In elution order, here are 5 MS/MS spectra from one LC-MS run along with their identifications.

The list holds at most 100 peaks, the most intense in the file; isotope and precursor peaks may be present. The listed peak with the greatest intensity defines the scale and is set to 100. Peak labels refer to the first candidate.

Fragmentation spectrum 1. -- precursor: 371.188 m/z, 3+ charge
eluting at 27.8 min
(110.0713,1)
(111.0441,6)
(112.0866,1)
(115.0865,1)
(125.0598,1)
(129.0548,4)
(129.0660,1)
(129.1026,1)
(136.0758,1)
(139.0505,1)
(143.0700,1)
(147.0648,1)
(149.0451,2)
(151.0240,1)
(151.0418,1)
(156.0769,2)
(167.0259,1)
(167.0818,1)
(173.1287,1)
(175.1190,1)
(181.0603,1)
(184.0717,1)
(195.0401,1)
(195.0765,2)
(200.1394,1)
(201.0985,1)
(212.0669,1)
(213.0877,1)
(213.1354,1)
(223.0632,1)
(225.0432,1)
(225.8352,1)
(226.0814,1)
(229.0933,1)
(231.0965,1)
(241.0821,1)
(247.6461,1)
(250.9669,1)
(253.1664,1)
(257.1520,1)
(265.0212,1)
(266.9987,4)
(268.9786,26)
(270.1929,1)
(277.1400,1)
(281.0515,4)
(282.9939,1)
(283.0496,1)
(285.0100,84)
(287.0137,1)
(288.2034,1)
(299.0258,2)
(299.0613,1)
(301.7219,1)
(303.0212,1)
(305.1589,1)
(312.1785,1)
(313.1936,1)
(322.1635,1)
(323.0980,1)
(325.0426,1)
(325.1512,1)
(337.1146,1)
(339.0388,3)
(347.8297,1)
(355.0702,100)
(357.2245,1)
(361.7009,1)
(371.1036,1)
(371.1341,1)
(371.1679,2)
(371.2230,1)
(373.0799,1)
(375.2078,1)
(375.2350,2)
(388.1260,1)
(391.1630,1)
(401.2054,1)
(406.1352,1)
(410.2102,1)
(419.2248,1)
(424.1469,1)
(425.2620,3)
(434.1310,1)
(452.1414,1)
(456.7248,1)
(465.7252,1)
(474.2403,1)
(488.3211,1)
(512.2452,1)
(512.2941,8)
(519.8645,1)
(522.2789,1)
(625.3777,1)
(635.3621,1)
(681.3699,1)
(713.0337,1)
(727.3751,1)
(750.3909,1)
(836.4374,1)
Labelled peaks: 156.08: y1, 312.18: y2, 425.26: y3, 213.14: y3(2+), 512.29: y4, 625.38: y5, 313.19: y5(2+), 247.65: y4-H2O(2+), 361.70: y6-NH3(2+), 836.44: y7-NH3, 241.08: b2-H2O, 231.10: a2, 110.07: imm(H), 112.09: imm(R-NH3)
Best candidate: EENNLSLRH 0.90
Mods: none
Molecular formula: C45H74N16O17
Order taken from the database: E1-N4

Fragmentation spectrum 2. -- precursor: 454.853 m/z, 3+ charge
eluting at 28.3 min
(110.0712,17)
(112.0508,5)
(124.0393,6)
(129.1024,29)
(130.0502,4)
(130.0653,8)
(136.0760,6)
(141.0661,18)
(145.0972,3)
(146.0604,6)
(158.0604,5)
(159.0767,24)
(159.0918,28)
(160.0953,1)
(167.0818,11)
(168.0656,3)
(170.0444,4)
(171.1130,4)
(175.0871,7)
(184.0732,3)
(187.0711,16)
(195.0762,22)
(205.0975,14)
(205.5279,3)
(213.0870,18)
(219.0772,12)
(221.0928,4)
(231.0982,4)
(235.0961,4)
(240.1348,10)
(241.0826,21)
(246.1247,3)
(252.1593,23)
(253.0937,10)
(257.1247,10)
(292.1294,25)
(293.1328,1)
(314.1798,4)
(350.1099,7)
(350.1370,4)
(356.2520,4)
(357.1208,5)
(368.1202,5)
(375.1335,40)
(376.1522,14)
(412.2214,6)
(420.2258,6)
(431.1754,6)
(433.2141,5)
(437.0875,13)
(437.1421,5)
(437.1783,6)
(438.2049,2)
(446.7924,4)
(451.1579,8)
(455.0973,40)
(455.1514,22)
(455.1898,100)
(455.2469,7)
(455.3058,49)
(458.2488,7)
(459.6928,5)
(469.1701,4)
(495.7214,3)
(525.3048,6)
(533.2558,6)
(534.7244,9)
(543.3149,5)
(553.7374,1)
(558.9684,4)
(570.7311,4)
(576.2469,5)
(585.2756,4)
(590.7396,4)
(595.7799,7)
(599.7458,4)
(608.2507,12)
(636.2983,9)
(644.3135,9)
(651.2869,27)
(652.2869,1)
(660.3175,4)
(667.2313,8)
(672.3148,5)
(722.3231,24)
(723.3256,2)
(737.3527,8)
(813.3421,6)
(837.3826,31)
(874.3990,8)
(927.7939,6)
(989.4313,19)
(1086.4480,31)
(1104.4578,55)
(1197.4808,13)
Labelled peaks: 205.10: y1, 292.13: y2, 420.23: y3, 636.30: y5, 737.35: y6, 874.40: y7, 989.43: y8, 1104.46: y9, 1086.45: y9-H2O, 608.25: y10-H2O(2+), 241.08: b2-H2O, 570.73: b10-H2O(2+), 231.10: a2, 368.12: internal DDH, 455.19: internal HTSE, 469.17: internal DDHT, 110.07: imm(H), 159.09: imm(W), 160.10: imm(W) iso1, 293.13: y2 iso1
Best candidate: EEDDHTSEKSW 0.99
Mods: none
Molecular formula: C56H79N15O25
Order taken from the database: S7-E8

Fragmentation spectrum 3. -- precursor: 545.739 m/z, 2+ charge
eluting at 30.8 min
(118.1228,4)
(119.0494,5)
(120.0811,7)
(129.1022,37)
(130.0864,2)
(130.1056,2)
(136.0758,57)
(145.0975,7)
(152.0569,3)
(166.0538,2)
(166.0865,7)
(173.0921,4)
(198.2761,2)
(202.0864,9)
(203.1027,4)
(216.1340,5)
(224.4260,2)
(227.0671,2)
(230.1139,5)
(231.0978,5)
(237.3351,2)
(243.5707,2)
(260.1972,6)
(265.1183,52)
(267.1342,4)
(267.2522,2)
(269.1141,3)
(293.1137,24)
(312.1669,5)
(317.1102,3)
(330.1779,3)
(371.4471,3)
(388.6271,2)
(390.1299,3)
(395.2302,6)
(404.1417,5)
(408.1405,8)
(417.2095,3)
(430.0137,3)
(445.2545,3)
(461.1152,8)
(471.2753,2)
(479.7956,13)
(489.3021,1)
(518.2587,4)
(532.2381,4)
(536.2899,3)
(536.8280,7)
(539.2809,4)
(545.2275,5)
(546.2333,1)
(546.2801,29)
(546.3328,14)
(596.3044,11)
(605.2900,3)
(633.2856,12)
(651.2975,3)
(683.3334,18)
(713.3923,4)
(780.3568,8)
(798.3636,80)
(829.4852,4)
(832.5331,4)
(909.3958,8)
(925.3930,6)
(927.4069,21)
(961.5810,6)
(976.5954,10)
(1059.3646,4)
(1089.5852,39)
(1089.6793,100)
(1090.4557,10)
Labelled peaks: 166.09: y1, 267.13: y2, 395.23: y3, 539.28: y5, 596.30: y6, 683.33: y7, 798.36: y8, 927.41: y9, 293.11: b2, 408.14: b3, 925.39: b9, 780.36: y8-H2O, 909.40: y9-H2O, 390.13: b3-H2O, 265.12: a2, 216.13: internal SK, 317.11: internal DSGG, 330.18: internal GGSK, 120.08: imm(F), 136.08: imm(Y)
Best candidate: YEDSGGSKTF 0.99
Mods: none
Molecular formula: C47H67N11O19
Order taken from the database: G6-S7

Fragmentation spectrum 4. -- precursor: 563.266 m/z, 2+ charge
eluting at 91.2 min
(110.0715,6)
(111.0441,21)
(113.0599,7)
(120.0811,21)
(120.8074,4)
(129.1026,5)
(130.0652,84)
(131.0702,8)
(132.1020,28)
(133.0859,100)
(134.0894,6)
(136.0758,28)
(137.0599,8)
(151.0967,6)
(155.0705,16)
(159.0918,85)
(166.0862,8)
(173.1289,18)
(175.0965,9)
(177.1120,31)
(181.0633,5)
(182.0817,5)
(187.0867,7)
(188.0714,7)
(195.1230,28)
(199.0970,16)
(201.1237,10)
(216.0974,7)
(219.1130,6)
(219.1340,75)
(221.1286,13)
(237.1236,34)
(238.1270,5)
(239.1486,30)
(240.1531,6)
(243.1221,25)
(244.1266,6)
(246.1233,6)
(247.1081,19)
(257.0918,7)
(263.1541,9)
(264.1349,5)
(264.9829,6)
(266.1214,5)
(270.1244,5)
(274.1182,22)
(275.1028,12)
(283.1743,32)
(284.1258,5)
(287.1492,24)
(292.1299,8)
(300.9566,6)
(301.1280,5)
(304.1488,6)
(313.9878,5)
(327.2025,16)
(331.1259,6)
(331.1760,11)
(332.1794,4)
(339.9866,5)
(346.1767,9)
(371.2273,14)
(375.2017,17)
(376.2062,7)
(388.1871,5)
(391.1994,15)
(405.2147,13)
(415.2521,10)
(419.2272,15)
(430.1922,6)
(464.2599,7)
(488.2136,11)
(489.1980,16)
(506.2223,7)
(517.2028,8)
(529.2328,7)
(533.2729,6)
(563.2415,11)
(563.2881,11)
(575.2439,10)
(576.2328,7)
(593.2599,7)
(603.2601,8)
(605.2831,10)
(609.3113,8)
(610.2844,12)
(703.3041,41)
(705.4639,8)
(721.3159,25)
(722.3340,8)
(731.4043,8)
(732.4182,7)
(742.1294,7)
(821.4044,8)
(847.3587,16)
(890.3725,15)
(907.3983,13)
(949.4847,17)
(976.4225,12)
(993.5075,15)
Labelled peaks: 132.10: y1, 219.13: y2, 405.21: y3, 533.27: y4, 292.13: b2, 391.20: b3, 506.22: b4, 593.26: b5, 721.32: b6, 907.40: b7, 201.12: y2-H2O, 274.12: b2-H2O, 275.10: b2-NH3, 488.21: b4-H2O, 489.20: b4-NH3, 575.24: b5-H2O, 576.23: b5-NH3, 703.30: b6-H2O, 890.37: b7-NH3, 976.42: b8-H2O, 264.13: a2, 331.13: internal DSQ, 430.19: internal VDSQ, 517.20: internal DSQW, 136.08: imm(Y), 159.09: imm(W)
Best candidate: QYVDSQWSL 0.99
Mods: none
Molecular formula: C51H72N12O17
Order taken from the database: Q1-Y2

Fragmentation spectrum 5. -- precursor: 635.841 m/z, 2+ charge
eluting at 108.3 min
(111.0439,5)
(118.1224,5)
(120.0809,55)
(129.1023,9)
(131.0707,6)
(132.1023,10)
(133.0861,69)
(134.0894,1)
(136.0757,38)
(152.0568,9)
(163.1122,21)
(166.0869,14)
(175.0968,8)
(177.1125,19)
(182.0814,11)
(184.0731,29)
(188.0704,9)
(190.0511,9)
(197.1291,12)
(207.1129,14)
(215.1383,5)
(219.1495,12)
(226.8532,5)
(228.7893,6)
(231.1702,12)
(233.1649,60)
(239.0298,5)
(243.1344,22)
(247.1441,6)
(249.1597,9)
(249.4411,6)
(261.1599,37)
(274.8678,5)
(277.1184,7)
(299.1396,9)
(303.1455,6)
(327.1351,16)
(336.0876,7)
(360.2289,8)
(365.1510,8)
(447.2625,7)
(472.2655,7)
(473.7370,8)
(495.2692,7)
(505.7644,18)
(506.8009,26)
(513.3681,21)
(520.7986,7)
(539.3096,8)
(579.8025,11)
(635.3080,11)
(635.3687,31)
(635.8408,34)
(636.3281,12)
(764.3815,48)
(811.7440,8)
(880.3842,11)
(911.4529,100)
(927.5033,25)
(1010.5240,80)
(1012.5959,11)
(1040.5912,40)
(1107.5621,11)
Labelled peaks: 166.09: y1, 303.15: y2, 764.38: y6, 911.45: y7, 1010.52: y8, 505.76: y8(2+), 261.16: b2, 360.23: b3, 233.16: a2, 635.84: precursor(2+), 219.15: internal FV-CO, 247.14: internal FV, 120.08: imm(F)
Best candidate: IFVFGFRTHF 0.98
Mods: none
Molecular formula: C65H87N15O12
Order taken from the database: I1-F2, G5-T8

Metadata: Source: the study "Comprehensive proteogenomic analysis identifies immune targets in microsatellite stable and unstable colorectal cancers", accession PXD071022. Species of origin: Homo sapiens. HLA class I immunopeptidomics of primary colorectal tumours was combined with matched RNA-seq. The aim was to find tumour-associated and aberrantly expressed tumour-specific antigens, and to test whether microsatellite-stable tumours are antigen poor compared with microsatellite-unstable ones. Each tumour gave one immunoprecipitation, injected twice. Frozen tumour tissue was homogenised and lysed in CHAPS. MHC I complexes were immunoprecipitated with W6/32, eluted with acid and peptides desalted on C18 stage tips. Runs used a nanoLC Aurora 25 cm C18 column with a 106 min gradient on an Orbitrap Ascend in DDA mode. Experimental condition: material: primary tumor tissue (sigmoid colon); clinical group: colon adenocarcinoma; extract: HLA class I peptides (W6/32 immunoprecipitation). The peptides were analyzed without enzymatic digestion. Run on Orbitrap Ascend.